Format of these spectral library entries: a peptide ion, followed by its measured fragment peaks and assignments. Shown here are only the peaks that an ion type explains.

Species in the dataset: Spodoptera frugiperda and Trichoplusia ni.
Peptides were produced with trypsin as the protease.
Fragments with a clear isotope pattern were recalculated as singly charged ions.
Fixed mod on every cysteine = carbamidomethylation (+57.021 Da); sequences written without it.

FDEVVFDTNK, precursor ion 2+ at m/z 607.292
120.081 100 immonium F
129.102 26 y1-H2O
147.113 30 y1
235.108 65 a2
261.154 16 y2
263.102 96 b2
362.208 31 y3
392.146 89 b3
477.235 31 y4
624.303 68 y5
723.371 87 y6
951.480 33 y8
Est. probability: 99%

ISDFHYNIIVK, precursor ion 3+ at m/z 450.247
120.081 22 immonium F
129.103 33 y1-H2O
130.087 38 y1-NH3
136.076 17 immonium Y
147.113 59 y1
173.130 5 a2
201.124 5 b2
203.066 8 internal-SD
246.182 37 y2
257.141 4 internal-FH-CO
285.134 4 internal-FH
359.267 6 y3
391.199 7 internal-YNI
400.162 5 internal-DFH
487.193 17 internal-SDFH
528.256 6 internal-HYNI
586.395 9 y5
749.456 42 y6
849.391 9 a7
877.386 100 b7
886.514 55 y7
990.478 40 b8
1033.586 30 y8
1148.606 13 y9
1235.646 53 y10
Est. probability: 99%